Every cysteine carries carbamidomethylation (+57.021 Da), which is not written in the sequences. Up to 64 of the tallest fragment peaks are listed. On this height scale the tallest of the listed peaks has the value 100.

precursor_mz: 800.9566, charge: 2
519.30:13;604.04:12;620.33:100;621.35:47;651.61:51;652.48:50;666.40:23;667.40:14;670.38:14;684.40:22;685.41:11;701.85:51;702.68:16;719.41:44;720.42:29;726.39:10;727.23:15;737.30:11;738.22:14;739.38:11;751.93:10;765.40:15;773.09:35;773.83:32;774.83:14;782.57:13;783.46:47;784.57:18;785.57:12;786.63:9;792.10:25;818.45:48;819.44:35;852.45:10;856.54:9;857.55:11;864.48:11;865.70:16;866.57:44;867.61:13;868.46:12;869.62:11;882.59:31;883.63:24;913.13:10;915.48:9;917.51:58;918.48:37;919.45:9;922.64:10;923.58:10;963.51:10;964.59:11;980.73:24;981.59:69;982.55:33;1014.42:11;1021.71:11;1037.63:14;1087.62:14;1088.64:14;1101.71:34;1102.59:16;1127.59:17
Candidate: LLDATGIVVVPGSGFR
Estimated confidence: high
Modifications: none | Formula: C73H121N19O21 | Cleavages seen: 5 of 15 | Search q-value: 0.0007 | Protein: Aminotransferase class I/classII large domain-containing protein (KP509_02G073800, A0A8T2VFF9) | Protein positions: 456-471 | Organism: Ceratopteris richardii
Fragment assignments: 620.33 = y6+, 621.35 = y6+ isotope, 666.40 = b7-H2O+, 684.40 = b7+, 685.41 = b7+ isotope, 719.41 = y7+, 783.46 = b8+, 784.57 = b8+ isotope, 792.10 = prec-H2O++, 818.45 = y8+, 864.48 = b9-H2O+, 882.59 = b9+, 917.51 = y9+, 918.48 = y9+ isotope, 981.59 = b10+, 982.55 = b10+ isotope, 1087.62 = y11+

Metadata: The biological source of the sample is Ceratopteris richardii. The sample: run type: fraction series; material: frond extract; extract: native extract, size exclusion chromatography. The protein sample was treated with trypsin for digestion. Measured on Orbitrap Fusion. MS2 resolution: low (0.5 m/z tolerance).